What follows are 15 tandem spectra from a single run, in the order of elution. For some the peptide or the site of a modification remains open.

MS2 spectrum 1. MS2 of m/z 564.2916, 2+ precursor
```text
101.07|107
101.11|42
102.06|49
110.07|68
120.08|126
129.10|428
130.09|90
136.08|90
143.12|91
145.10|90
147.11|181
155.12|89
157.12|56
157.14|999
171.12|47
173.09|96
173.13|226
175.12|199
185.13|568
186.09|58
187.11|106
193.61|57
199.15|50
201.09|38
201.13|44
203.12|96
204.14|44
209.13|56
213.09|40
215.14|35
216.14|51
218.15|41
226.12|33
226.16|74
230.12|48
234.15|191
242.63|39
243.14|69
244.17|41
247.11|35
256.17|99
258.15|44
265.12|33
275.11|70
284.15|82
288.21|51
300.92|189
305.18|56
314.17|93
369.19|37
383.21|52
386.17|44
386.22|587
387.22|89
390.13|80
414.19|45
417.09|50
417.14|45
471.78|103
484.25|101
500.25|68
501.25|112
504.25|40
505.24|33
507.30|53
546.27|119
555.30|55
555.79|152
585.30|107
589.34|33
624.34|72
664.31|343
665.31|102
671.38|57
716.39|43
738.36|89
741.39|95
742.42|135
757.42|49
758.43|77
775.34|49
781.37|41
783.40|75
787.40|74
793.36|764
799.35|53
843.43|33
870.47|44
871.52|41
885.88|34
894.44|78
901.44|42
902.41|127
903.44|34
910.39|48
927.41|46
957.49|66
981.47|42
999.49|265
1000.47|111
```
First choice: KPDYGYGISK (more likely than not, 70%); anything else (less likely, 30%)
Neutral mass: 1126.569 Da
Annotated peaks:
mz,ion
101.11,a1
129.10,y1-H2O
130.09,y1-NH3
136.08,immonium Y
147.11,y1
209.13,b2-NH3
216.14,y2-H2O
226.16,b2
234.15,y2
387.22,y4-NH3
500.25,y9²⁺
504.25,b4
555.30,p-H2O²⁺
555.79,p-NH3²⁺
624.34,y6
781.37,b7
787.40,y7
894.44,b8
902.41,y8
981.47,b9
999.49,y9

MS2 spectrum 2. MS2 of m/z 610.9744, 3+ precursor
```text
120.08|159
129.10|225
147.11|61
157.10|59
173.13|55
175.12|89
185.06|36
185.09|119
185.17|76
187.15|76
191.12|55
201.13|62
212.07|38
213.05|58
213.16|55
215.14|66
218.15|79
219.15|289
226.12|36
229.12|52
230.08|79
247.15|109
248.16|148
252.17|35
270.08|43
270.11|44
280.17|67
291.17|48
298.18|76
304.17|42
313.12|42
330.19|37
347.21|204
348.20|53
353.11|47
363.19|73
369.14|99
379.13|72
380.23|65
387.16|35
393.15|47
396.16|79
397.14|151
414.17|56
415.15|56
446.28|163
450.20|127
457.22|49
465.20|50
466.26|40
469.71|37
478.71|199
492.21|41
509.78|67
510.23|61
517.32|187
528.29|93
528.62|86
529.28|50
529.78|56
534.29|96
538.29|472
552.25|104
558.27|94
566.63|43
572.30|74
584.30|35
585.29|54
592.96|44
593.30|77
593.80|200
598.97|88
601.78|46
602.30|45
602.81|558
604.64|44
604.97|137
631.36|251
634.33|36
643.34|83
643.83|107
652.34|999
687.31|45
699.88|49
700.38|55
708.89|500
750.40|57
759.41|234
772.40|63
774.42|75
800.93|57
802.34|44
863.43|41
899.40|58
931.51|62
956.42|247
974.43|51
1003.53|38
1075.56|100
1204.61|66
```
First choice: DN(-17.03)TTIVEGSGDKNAVATR (less likely, 35%); anything else (more likely than not, 65%)
Neutral mass: 1829.901 Da
Annotated peaks:
mz,ion
175.12,y1
185.06,a2
185.17,int. IV-CO
187.15,int. TI-CO
201.13,int. VE-CO
213.05,b2
213.16,int. IV
215.14,int. TI
229.12,int. VE
347.21,y3
380.23,y7²⁺
387.16,a4
397.14,b4-H2O
415.15,b4
446.28,y4
466.26,y9²⁺
509.78,y10²⁺
510.23,b5-H2O
517.32,y5
529.28,y11-H2O²⁺
529.78,y11-NH3²⁺
538.29,y11²⁺
593.80,y12-H2O²⁺
602.81,y12²⁺
604.97,p-H2O³⁺
631.36,y6
643.34,y13-H2O²⁺
643.83,y13-NH3²⁺
652.34,y13²⁺
699.88,y14-H2O²⁺
700.38,y14-NH3²⁺
708.89,y14²⁺
750.40,y15-H2O²⁺
759.41,y15²⁺
800.93,y16-H2O²⁺
931.51,y9
1075.56,y11
1204.61,y12

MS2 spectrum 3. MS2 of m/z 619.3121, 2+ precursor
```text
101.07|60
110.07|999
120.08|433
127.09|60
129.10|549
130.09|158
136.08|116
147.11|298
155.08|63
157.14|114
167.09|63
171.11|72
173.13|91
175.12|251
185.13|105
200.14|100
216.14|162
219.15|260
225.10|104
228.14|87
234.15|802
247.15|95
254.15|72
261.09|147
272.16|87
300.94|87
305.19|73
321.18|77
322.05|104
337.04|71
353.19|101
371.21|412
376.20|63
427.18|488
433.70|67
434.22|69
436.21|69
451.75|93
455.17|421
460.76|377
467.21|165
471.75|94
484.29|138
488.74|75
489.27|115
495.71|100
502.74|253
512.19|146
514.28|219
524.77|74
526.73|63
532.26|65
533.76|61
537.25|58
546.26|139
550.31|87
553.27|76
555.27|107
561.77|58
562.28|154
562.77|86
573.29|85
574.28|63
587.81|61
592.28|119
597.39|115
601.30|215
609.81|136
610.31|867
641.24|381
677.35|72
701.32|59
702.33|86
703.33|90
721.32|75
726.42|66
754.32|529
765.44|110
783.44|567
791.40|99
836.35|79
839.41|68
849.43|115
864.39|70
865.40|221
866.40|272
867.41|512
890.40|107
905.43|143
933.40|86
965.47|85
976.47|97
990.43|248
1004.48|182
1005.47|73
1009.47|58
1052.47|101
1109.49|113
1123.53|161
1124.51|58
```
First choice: YN(-17.03)GHGELLHSK (more likely than not, 70%); anything else (less likely, 30%)
Neutral mass: 1236.610 Da
Annotated peaks:
mz,ion
110.07,immonium H
129.10,y1-H2O
130.09,y1-NH3
136.08,immonium Y
147.11,y1
216.14,y2-H2O
225.10,int. HS
234.15,y2
261.09,b2
371.21,y3
427.18,a4
451.75,y8-H2O²⁺
455.17,b4
460.76,y8²⁺
484.29,y4
489.27,y9²⁺
502.74,b9²⁺
512.19,b5
537.25,b10-H2O²⁺
610.31,p-H2O²⁺
641.24,b6
726.42,y6
754.32,b7
765.44,y7-H2O
783.44,y7
839.41,a8
867.41,b8
976.47,a9
1004.48,b9

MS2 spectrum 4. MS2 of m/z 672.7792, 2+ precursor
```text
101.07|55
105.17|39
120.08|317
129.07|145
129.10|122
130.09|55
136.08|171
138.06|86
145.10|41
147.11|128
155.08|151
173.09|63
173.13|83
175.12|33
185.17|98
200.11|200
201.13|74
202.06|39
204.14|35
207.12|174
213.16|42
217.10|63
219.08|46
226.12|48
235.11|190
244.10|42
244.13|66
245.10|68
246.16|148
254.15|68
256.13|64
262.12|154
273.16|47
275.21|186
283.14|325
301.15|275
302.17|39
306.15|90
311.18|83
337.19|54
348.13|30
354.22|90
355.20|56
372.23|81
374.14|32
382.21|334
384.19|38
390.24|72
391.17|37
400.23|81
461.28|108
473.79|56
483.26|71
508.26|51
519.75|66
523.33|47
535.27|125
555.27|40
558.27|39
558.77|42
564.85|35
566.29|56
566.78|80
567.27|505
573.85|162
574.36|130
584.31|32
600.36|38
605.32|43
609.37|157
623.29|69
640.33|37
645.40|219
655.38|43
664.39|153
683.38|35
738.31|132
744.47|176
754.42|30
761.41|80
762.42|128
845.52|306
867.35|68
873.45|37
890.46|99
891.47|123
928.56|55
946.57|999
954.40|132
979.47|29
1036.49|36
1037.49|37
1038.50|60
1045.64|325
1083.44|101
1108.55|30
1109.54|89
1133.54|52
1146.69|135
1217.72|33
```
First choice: FNESEN(+0.98)DFDAR (highly likely, 90%)
Formula: C56H77N15O24
Mass error: +12.8 ppm
Cleavages seen: 8 of 10
Neutral mass: 1343.544 Da
Order not shown by the fragments: F1-N2, F8-D9
Annotated peaks:
mz,ion
120.08,immonium F
175.12,y1
245.10,b2-NH3
246.16,y2
262.12,b2
374.14,b3-NH3
391.17,b3
508.26,y4
623.29,y5
738.31,y6
867.35,y7
954.40,y8
1083.44,y9

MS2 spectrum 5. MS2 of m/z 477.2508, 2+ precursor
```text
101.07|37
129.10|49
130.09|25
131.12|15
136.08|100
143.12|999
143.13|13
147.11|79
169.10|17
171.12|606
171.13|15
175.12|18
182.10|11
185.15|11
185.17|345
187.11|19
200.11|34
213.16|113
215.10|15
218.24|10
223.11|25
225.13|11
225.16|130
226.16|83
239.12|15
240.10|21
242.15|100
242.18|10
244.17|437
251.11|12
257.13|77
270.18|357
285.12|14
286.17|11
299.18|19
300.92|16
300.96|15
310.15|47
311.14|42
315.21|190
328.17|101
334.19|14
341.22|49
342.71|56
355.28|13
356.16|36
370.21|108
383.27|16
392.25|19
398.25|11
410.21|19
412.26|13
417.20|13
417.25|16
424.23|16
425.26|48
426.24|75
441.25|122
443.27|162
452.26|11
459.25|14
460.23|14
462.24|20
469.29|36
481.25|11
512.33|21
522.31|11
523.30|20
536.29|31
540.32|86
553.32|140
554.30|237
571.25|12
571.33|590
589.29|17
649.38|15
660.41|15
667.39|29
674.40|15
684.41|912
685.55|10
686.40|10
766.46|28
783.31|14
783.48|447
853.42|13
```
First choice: VDYLAM(+15.99)PK selected as M+1 (more likely than not, 65%); anything else (less likely, 35%)
Neutral mass: 952.487 Da (M+1 peak)
Annotated peaks:
mz,ion
129.10,y1-H2O
130.09,y1-NH3
136.08,immonium Y
147.11,y1
187.11,a2
215.10,b2
223.11,y4-NH3²⁺
226.16,y2-H2O
244.17,y2
398.25,y4-CH4SO
462.24,y4
674.40,y6-CH4SO
853.42,y7

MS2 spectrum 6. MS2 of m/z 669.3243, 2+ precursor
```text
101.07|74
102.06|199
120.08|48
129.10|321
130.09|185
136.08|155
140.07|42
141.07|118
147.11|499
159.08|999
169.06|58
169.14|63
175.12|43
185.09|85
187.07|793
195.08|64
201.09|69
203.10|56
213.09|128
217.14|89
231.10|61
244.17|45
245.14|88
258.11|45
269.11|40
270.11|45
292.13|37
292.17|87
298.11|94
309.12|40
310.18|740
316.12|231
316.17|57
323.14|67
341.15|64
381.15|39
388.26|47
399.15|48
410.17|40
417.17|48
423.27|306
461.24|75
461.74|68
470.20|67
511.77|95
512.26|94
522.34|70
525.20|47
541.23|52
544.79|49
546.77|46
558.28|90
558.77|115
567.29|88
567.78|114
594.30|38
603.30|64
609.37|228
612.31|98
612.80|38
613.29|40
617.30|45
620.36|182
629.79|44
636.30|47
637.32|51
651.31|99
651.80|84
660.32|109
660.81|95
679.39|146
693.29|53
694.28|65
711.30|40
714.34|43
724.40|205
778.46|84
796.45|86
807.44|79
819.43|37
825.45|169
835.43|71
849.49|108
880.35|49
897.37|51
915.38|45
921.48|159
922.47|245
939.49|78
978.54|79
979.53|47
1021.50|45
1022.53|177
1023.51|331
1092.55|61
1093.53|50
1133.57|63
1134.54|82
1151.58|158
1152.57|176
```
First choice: DAET(-18.01)NTDSVIYK (highly likely, 85%); anything else (less likely, 15%)
Formula: C57H88N14O23
Mass error: +14.5 ppm
Cleavages seen: 10 of 11
Neutral mass: 1336.634 Da
Order not shown by the fragments: D1-A2
Annotated peaks:
mz,ion
102.06,immonium E
129.10,y1-H2O
130.09,y1-NH3
136.08,immonium Y
147.11,y1
159.08,a2
169.06,b2-H2O
185.09,int. ET(-18.01)-CO
187.07,b2
195.08,int. ET(-18.01)-H2O
201.09,int. AE
213.09,int. ET(-18.01)
292.17,y2-H2O
298.11,b3-H2O
310.18,y2
316.12,b3
381.15,b4-H2O
399.15,b4
423.27,y3
461.24,y8-H2O²⁺
461.74,y8-NH3²⁺
511.77,y9²⁺
522.34,y4
567.29,y10-H2O²⁺
567.78,y10-NH3²⁺
603.30,y11-NH3²⁺
609.37,y5
660.32,p-H2O²⁺
660.81,p-NH3²⁺
724.40,y6
807.44,y7-H2O
825.45,y7
897.37,b9-H2O
915.38,b9
921.48,y8-H2O
922.47,y8-NH3
939.49,y8
1022.53,y9
1133.57,y10-H2O
1134.54,y10-NH3
1151.58,y10

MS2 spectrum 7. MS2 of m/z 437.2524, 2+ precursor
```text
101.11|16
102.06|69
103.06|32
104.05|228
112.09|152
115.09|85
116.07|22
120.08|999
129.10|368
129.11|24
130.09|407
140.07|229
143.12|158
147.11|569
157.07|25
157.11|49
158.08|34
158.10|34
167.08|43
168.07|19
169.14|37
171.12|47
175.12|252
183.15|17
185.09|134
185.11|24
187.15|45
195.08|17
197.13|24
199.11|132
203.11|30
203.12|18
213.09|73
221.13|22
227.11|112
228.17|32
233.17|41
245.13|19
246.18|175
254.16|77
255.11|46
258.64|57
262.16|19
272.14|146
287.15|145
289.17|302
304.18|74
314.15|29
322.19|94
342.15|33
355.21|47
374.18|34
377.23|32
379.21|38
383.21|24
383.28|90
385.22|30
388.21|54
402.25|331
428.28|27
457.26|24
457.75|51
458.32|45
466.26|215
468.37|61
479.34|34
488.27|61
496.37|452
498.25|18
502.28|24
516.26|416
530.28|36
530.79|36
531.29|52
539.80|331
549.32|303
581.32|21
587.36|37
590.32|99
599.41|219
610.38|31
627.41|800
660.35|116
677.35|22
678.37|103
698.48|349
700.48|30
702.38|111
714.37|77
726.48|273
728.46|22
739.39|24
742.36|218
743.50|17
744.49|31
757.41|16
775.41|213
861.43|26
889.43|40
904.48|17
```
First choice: GLDEGIIR selected as M+1 (about even, 50%); anything else (about even, 50%)
Neutral mass: 872.490 Da (M+1 peak)
Annotated peaks:
mz,ion
102.06,immonium E
112.09,immonium R-NH3
129.11,immonium R
143.12,a2
157.11,y1-H2O
158.10,y1-NH3
171.12,b2
175.12,y1
383.28,y3-H2O
458.32,y4
587.36,y5
702.38,y6

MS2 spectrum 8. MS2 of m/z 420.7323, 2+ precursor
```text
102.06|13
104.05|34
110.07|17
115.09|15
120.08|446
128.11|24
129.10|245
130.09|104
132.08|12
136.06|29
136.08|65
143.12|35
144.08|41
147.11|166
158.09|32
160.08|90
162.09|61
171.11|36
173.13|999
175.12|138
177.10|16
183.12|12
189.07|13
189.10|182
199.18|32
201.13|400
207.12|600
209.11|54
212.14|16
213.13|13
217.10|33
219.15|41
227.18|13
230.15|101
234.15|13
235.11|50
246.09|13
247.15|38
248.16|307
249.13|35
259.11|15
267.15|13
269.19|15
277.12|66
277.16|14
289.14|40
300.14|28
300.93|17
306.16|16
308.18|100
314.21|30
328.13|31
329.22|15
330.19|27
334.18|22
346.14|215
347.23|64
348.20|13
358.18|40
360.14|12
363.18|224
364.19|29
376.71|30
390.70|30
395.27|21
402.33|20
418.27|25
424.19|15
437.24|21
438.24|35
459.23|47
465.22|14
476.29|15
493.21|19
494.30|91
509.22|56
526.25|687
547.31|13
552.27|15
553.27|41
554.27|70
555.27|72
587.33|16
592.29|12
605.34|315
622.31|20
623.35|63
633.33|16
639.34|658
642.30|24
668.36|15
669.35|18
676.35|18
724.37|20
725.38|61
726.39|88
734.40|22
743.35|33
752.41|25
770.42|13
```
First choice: SLIYGMR selected as M+1 (almost certain, 99%)
Formula: C37H62N10O10S
Cleavages seen: 5 of 6
Neutral mass: 839.450 Da (M+1 peak)
Order not shown by the fragments: S1-L2
Annotated peaks:
mz,ion
104.05,immonium M
136.08,immonium Y
158.09,y1-NH3
173.13,a2
175.12,y1
183.12,b2-H2O
189.07,int. GM
199.18,int. LI-CO
201.13,b2
227.18,int. LI
277.16,int. IY
289.14,y2-NH3
306.16,y2
314.21,b3
334.18,int. IYG
363.18,y3
465.22,int. IYGM
509.22,y4-NH3
526.25,y4
622.31,y5-NH3
639.34,y5

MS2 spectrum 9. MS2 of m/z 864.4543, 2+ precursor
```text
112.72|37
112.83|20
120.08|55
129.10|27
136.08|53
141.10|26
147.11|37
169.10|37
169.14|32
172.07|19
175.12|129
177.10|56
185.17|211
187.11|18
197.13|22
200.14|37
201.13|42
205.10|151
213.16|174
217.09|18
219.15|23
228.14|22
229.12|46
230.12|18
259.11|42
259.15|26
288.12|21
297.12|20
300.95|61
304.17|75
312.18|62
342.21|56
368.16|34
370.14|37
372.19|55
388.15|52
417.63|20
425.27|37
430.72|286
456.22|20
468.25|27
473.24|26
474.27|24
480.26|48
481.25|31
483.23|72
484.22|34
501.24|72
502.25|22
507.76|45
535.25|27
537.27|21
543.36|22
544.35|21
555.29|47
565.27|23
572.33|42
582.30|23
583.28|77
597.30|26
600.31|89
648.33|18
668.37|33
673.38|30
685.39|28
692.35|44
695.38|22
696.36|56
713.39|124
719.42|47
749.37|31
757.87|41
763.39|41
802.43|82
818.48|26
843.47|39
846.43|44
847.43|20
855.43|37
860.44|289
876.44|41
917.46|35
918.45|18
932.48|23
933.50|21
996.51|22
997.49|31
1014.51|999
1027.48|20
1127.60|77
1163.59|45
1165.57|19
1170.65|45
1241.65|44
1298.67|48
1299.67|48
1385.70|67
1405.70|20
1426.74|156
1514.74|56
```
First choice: LVESGNIPDETFLHR selected as M+1 (almost certain, 99%)
Formula: C76H119N21O25
Cleavages seen: 13 of 14
Neutral mass: 1726.894 Da (M+1 peak)
Order not shown by the fragments: L1-V2
Annotated peaks:
mz,ion
120.08,immonium F
172.07,int. GN
175.12,y1
185.17,a2
200.14,int. NI-CO
201.13,int. VE-CO
213.16,b2
217.09,int. ES
228.14,int. NI
229.12,int. VE
259.11,int. SGN
312.18,y2
342.21,b3
372.19,int. SGNI
388.15,int. ESGN
425.27,y3
468.25,b5-H2O
507.76,y8²⁺
572.33,y4
582.30,b6-H2O
583.28,b6-NH3
600.31,b6
673.38,y5
695.38,b7-H2O
696.36,b7-NH3
713.39,b7
749.37,y13-NH3²⁺
757.87,y13²⁺
802.43,y6
855.43,p-NH3²⁺
917.46,y7
996.51,y8-H2O
997.49,y8-NH3
1014.51,y8
1127.60,y9
1241.65,y10
1298.67,y11
1299.67,y11 isotope
1385.70,y12
1514.74,y13

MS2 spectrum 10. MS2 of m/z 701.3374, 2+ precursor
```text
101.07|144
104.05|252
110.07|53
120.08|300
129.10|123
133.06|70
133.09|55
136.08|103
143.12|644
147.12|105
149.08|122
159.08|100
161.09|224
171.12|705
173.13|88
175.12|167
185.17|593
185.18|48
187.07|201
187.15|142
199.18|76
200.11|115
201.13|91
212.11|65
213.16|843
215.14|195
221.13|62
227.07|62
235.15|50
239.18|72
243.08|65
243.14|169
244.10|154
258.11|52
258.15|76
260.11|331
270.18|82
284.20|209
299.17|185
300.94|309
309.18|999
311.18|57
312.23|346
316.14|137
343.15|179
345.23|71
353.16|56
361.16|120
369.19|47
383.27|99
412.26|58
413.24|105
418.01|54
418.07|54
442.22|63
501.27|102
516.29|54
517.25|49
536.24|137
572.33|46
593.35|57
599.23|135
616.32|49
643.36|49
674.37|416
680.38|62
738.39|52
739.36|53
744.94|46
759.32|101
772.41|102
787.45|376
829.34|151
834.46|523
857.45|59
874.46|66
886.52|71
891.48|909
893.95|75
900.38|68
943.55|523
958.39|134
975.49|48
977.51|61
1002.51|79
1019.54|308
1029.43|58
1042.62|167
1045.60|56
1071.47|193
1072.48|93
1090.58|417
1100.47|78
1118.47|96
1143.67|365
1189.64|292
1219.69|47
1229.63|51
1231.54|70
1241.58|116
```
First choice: AVLEMVHQSMDAA (about even, 45%); anything else (about even, 55%)
Neutral mass: 1400.660 Da
Annotated peaks:
mz,ion
101.07,immonium Q
104.05,immonium M
110.07,immonium H
143.12,a2
161.09,y2
171.12,b2
258.11,y3-H2O
284.20,b3
413.24,b4
643.36,b6
759.32,y7
977.51,b9-H2O
1100.47,y10-H2O
1118.47,y10
1241.58,b11

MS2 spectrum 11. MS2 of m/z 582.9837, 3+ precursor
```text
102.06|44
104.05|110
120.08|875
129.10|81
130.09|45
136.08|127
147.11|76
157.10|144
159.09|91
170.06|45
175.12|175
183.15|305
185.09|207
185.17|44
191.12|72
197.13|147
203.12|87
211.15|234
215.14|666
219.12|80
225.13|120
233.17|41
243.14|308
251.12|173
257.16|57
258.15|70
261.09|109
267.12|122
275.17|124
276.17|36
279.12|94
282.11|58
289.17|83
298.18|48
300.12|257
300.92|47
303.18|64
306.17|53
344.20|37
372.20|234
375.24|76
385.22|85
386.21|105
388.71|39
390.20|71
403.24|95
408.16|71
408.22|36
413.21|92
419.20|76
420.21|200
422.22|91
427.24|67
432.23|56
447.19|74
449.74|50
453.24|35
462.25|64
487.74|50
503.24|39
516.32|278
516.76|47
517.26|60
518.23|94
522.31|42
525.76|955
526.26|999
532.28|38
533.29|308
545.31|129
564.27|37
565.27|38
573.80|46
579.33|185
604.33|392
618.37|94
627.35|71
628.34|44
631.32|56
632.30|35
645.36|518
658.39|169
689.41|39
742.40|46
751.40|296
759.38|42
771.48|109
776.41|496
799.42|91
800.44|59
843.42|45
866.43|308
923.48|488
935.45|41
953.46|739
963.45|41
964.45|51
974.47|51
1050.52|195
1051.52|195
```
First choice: KGTHGTNFMILLEQR selected as M+2 (more likely than not, 80%); anything else (less likely, 20%)
Neutral mass: 1745.929 Da (M+2 peak)
Annotated peaks:
mz,ion
102.06,immonium E
104.05,immonium M
120.08,immonium F
175.12,y1
303.18,y2
413.21,b8-H2O²⁺
422.22,b8²⁺
432.23,y3
487.74,b9²⁺
545.31,y4
565.27,b6-NH3
573.80,y9-NH3²⁺
658.39,y5
771.48,y6
843.42,b8
974.47,b9

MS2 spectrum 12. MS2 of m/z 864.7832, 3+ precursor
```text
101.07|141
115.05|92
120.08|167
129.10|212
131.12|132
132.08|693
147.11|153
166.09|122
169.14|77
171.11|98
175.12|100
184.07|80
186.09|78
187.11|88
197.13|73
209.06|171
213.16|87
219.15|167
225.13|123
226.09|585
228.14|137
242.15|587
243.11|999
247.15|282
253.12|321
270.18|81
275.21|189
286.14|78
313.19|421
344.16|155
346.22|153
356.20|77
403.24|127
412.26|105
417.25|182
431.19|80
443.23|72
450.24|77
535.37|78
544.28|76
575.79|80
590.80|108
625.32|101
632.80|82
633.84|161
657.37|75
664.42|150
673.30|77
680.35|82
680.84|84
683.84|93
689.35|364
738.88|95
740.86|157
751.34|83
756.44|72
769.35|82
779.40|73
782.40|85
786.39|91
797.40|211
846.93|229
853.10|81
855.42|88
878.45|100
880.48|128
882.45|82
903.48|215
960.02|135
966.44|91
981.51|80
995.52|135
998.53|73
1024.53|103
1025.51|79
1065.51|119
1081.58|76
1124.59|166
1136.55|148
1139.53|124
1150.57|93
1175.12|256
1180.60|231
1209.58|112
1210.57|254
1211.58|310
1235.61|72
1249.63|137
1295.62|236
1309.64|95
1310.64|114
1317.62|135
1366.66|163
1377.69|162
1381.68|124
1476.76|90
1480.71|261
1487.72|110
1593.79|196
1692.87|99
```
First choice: NQTSNQLLVLNADGQDTDEFIKK selected as M+1 (almost certain, 99%)
Formula: C110H179N31O41
Cleavages seen: 17 of 22
Organism: Leuconostoc gasicomitatum
Neutral mass: 2591.328 Da (M+1 peak)
Order not shown by the fragments: N1-Q2, N5-Q6, G14-Q15, T17-D18, F20-I21
Annotated peaks:
mz,ion
101.07,immonium Q
120.08,immonium F
129.10,y1-H2O
147.11,y1
226.09,b2-NH3
243.11,b2
275.21,y2
344.16,b3
356.20,int. NQL
431.19,b4
443.23,int. SNQL
535.37,y4
590.80,y10²⁺
664.42,y5
673.30,b6
683.84,y12²⁺
740.86,y13²⁺
786.39,b7
797.40,y14²⁺
846.93,y15²⁺
880.48,y7
882.45,b8-NH3
903.48,y16²⁺
960.02,y17²⁺
981.51,b9-NH3
995.52,y8
998.53,b9
1124.59,y20²⁺
1175.12,y21²⁺
1180.60,y10
1295.62,y11
1366.66,y12
1480.71,y13
1593.79,y14
1692.87,y15

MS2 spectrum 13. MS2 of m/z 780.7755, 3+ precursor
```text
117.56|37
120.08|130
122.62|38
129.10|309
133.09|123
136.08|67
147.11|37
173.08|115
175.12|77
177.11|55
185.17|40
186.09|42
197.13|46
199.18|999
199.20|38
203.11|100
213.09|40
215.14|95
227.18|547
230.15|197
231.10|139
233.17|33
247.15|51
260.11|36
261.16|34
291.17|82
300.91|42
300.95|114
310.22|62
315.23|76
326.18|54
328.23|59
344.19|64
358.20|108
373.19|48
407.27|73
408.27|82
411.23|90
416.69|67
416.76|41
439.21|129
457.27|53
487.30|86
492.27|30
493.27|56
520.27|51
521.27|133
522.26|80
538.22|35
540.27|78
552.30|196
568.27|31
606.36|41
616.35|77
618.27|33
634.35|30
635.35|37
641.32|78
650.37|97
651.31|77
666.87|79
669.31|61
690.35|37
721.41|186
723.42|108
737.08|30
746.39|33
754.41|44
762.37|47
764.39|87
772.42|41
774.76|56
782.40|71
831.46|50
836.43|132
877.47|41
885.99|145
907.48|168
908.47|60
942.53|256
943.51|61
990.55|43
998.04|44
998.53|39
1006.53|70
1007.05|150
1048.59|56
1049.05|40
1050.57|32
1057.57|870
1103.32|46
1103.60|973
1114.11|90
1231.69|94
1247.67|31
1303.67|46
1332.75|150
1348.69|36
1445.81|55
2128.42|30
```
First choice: LLTELN(-17.03)DIITKPVADAYAQLR (more likely than not, 75%); anything else (less likely, 25%)
Neutral mass: 2339.305 Da
Annotated peaks:
mz,ion
136.08,immonium Y
175.12,y1
197.13,int. PV
199.18,a2
203.11,int. TE-CO
213.09,int. TE-H2O
215.14,int. LT
227.18,b2
230.15,int. TK
231.10,int. TE
310.22,b3-H2O
326.18,int. LTE-H2O
328.23,b3
344.19,int. LTE
457.27,b4
487.30,y4
552.30,y10²⁺
616.35,y11²⁺
650.37,y5
666.87,y12²⁺
721.41,y6
723.42,y13²⁺
754.41,a7
764.39,b7-H2O
774.76,p-H2O³⁺
782.40,b7
836.43,y7
877.47,b8-H2O
885.99,y16²⁺
907.48,y8
942.53,y17²⁺
990.55,b9-H2O
998.04,y18-H2O²⁺
998.53,y18-NH3²⁺
1006.53,y9
1007.05,y18²⁺
1049.05,y19-NH3²⁺
1057.57,y19²⁺
1103.60,y10
1114.11,y20²⁺
1231.69,y11
1332.75,y12
1445.81,y13

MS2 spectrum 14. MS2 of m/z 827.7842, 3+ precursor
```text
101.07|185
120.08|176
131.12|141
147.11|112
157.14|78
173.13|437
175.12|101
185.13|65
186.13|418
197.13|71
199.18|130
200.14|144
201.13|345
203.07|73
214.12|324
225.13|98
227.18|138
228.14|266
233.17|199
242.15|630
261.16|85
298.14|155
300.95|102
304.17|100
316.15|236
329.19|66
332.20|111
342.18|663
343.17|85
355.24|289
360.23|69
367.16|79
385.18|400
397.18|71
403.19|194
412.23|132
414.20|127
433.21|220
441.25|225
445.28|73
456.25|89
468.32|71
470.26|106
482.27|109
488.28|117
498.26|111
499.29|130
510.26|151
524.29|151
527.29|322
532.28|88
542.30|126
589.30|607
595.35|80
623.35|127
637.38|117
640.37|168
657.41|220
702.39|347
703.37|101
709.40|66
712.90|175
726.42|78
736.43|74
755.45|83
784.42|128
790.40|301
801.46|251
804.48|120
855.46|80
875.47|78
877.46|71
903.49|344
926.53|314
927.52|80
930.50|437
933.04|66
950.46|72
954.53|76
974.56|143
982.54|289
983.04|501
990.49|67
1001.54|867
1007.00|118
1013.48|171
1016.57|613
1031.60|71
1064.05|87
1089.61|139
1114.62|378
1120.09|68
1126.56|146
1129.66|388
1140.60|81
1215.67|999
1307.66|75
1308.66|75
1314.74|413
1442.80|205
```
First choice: IQLILSDLDETLLNDDGSIHQK selected as M+1 (highly likely, 85%); anything else (less likely, 15%)
Formula: C107H178N28O39
Cleavages seen: 8 of 21
Neutral mass: 2480.331 Da (M+1 peak)
Order not shown by the fragments: I1-Q2, S6-L12, N14-I19, H20-Q21
Annotated peaks:
mz,ion
101.07,immonium Q
147.11,y1
225.13,b2-NH3
242.15,b2
355.24,b3
412.23,y3
468.32,b4
950.46,y17²⁺
1007.00,y18²⁺
1013.48,y9
1120.09,y20²⁺
1126.56,y10

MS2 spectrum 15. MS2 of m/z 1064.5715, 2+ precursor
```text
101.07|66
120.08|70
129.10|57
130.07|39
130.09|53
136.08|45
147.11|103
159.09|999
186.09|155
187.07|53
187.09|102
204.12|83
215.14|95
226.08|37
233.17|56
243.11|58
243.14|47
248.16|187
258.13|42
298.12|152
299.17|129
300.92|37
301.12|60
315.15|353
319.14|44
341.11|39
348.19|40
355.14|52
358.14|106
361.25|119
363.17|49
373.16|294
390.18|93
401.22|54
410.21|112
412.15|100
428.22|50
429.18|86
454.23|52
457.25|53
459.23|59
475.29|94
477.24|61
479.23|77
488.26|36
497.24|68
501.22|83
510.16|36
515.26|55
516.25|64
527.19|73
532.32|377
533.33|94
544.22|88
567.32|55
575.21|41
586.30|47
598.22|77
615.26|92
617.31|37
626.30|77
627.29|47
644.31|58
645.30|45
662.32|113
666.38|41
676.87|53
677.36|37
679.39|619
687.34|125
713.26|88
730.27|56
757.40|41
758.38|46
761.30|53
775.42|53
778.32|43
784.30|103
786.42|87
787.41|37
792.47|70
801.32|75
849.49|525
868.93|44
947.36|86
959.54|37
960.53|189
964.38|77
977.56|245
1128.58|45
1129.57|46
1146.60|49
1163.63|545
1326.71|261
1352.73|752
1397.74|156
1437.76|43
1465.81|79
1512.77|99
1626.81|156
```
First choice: EIGQSFIPQDLIVTEYFK selected as M+1 (almost certain, 99%)
Formula: C100H151N21O30
Cleavages seen: 9 of 17
Organism: Leuconostoc gasicomitatum
Neutral mass: 2127.128 Da (M+1 peak)
Order not shown by the fragments: E1-I2, G3-Q4, S5-F6, P8-I12, Y16-F17
Annotated peaks:
mz,ion
101.07,immonium Q
120.08,immonium F
129.10,y1-H2O
130.09,y1-NH3
136.08,immonium Y
147.11,y1
215.14,a2
243.14,b2
410.21,b4-H2O
428.22,b4
457.25,y3
497.24,b5-H2O
586.30,y4
644.31,b6-H2O
645.30,b6-NH3
662.32,b6
676.87,y11²⁺
687.34,y5
757.40,b7-H2O
758.38,b7-NH3
775.42,b7
786.42,y6
1352.73,y11
1465.81,y12

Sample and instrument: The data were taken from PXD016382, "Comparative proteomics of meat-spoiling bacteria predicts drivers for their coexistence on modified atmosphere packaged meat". Conditions of this sample: material: bacterial cells; medium: meat simulation medium; time: exponential growth phase. Enzyme: trypsin. The fragmentation method was HCD, and the measurements were made on Q Exactive HF-X.